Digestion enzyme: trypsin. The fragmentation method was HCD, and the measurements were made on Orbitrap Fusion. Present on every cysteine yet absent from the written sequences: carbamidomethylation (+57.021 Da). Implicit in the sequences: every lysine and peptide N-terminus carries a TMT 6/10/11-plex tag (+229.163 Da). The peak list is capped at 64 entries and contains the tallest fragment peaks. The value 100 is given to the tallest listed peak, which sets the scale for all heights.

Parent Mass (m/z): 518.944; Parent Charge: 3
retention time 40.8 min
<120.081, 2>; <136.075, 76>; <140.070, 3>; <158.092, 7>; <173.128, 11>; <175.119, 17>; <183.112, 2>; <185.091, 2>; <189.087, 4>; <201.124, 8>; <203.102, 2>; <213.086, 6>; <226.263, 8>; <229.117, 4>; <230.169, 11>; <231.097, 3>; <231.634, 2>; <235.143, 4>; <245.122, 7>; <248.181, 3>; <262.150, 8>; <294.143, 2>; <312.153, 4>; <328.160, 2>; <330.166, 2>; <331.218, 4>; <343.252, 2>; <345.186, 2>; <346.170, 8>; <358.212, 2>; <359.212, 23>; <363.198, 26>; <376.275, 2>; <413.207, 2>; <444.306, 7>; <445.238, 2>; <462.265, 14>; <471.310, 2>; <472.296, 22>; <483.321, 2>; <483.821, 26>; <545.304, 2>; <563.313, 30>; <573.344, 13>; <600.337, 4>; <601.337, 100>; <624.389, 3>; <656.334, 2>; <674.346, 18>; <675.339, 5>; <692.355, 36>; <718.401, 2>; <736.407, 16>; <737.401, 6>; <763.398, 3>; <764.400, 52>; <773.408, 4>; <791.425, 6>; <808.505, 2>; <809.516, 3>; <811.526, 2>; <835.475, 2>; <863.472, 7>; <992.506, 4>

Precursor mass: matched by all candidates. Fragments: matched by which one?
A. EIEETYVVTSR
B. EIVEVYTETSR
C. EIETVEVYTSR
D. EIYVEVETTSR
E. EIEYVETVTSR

Select E (EIEYVETVTSR).

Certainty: very high
Peaks accounted for: 601.337 is b(3), 136.075 is Imm-Y, 764.400 is b(4), 692.355 is y(6), 563.313 is y(5), 363.198 is y(3), 359.212 is b(1), 472.296 is b(2), 674.346 is y(6)-18, 175.119 is y(1), 736.407 is a(4), 462.265 is y(4), 573.344 is a(3), 230.169 is tag ion, 173.128 is int TV-28, 262.150 is y(2), 346.170 is y(3)-17, 201.124 is int TV, 245.122 is y(2)-17, 863.472 is b(5), 158.092 is y(1)-17, 213.086 is int ET-18, 791.425 is y(7), 312.153 is int VET-18, 189.087 is int TS, 229.117 is int VE, 331.218 is a(1), 992.506 is b(6), 773.408 is y(7)-18, 231.097 is int ET, 345.186 is y(3)-18, 835.475 is a(5), 545.304 is y(5)-18, 330.166 is int VET, 183.112 is int TV-18, 231.634 is y(4)^2, 445.238 is y(4)-17, 203.102 is int ET-28